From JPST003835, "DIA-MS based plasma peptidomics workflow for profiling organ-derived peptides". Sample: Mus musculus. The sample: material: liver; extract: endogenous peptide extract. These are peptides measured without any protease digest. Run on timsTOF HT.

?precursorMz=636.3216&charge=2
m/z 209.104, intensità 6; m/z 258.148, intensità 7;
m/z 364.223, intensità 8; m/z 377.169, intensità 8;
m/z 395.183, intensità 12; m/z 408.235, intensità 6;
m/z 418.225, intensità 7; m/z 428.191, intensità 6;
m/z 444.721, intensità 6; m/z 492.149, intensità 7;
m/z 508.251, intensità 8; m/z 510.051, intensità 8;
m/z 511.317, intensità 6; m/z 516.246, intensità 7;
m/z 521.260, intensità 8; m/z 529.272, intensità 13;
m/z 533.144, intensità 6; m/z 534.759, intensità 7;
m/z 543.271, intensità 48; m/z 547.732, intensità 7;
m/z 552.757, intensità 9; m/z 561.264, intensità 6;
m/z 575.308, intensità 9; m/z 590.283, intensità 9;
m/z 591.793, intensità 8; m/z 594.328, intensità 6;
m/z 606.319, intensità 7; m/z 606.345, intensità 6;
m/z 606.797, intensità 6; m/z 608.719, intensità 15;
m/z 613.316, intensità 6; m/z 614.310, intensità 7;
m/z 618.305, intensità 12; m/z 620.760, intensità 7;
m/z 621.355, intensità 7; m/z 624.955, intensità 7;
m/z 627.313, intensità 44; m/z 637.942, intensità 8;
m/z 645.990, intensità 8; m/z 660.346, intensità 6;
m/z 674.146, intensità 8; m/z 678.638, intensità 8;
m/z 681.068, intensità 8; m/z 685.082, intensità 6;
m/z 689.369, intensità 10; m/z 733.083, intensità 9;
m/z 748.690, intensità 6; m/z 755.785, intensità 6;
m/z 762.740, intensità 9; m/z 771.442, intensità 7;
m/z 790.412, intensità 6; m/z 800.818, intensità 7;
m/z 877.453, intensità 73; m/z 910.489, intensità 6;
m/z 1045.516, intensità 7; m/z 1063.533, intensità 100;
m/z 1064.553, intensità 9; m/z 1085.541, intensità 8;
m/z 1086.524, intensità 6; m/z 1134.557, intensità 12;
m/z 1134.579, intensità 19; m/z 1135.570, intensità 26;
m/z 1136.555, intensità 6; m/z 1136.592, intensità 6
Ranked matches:
1. HAWSTFRQAPA	secure
PTMs: none
Elemental formula: C58H82N18O15
Calculated mass: 1270.6207 Da
Mass error: +6.2 ppm
Matched intensity: 48%
Bond coverage: 8 of 10
Species: Mus musculus
Order taken from the database: F6-Q8
Peak labels: y3 at 258.148, y6 at 689.369, y7 at 790.412, y8 at 877.453, y9 at 1063.533, y10 at 1134.579, b2 at 209.104, b3 at 395.183, b9 at 1085.541, b9++ at 543.271, b10++ at 591.793, y9-H2O at 1045.516, b3-H2O at 377.169, b9-NH3++ at 534.759, precursor-H2O++ at 627.313